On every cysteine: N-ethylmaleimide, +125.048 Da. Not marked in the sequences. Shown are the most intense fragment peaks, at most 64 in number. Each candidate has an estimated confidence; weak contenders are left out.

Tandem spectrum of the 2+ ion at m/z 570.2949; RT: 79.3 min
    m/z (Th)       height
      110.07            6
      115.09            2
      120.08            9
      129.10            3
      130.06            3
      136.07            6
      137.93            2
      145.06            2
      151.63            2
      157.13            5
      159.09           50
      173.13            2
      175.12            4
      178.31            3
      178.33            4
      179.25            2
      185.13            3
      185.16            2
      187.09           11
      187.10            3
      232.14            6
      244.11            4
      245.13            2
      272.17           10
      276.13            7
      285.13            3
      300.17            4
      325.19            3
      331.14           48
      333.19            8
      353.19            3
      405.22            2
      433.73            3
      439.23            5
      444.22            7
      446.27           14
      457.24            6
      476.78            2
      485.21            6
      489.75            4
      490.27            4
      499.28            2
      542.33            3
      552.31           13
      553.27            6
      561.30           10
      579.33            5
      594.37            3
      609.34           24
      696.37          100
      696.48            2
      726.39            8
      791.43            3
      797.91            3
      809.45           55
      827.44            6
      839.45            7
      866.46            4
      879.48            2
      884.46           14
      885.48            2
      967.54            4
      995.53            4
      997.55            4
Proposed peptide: SGWLSYLTGR
ID confidence: very high, 99%
Theoretical neutral mass: 1138.5771 Da
Mass error: -1.6 ppm
Share of listed intensity explained: 63%
Backbone bonds with an ion: 8 of 9
Residues the ladder does not order: S1-G2
Interpreted peaks: 136.07 Imm-Y, 145.06 b2, 159.09 Imm-W, 175.12 y1, 232.14 y2, 244.11 internal GW, 272.17 internal WL-CO, 300.17 internal WL, 331.14 b3, 333.19 y3, 444.22 b4, 446.27 y4, 489.75 y8-NH3^2+, 609.34 y5, 696.37 y6, 791.43 y7-H2O, 809.45 y7, 995.53 y8

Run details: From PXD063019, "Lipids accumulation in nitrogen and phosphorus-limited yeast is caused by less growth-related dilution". The study's record names Yarrowia lipolytica and Rhodotorula toruloides. Experimental condition: strain: IFO0880; material: cells; method: label-free data-dependent acquisition, Orbitrap Fusion Lumos. The digestion used trypsin. Ion dissociation was performed by HCD.